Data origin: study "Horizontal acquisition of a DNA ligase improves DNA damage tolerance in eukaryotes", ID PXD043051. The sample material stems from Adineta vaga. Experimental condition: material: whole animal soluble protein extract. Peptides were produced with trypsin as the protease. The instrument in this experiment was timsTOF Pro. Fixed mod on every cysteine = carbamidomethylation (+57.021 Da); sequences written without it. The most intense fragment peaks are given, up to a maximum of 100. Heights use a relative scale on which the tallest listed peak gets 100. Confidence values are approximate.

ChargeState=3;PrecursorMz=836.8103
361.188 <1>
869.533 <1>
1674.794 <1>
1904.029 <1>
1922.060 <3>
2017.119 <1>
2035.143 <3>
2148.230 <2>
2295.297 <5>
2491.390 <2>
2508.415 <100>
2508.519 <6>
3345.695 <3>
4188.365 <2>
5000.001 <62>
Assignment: NVFIIGATNRPDIIDSAILRPGR
Reliability: 0.30
Could also be: NVFIIGATNRPDILDSAILRPGR (confidence 0.30)
Observed mass: 2507.409 Da
Peak identities for the leading candidate:
ion	m/z
y_8+	869.53
y_18+	1922.06
y_19+	2035.14
y_20+	2148.23
y_21+	2295.30
b_3+	361.19
y_19-H2O+	2017.12
parent+	2508.42